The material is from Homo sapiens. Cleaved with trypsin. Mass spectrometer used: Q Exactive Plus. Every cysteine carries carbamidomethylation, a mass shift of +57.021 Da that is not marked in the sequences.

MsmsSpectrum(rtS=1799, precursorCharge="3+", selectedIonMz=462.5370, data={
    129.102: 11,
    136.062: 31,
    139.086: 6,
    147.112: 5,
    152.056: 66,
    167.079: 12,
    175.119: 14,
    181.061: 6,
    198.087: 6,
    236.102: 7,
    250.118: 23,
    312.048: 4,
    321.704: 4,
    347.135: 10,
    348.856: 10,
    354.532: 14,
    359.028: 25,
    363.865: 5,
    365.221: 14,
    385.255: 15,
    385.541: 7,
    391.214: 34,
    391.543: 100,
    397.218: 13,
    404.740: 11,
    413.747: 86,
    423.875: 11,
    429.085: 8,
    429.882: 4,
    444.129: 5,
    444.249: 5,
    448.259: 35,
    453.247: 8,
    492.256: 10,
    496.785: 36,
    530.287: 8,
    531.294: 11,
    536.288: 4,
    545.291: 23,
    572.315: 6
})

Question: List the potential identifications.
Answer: QS[+79.9663]PS[+79.9663]PSTRPIR
Probability: 98%

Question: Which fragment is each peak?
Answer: {"y7++": 413.747, "y9-H3PO4++": 496.785, "y8-H3PO4++": 448.259, "y3": 385.255, "y1": 175.119, "y6++": 365.221, "y7-H2O++": 404.740, "b2-H3PO4": 198.087, "y5++": 321.704}

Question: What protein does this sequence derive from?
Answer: Serine/arginine repetitive matrix protein 1 (SRRM1, Q8IYB3), residues 712 to 722.

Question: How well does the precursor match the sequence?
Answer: The m/z calculates to 462.5373, so the error is -0.7 ppm.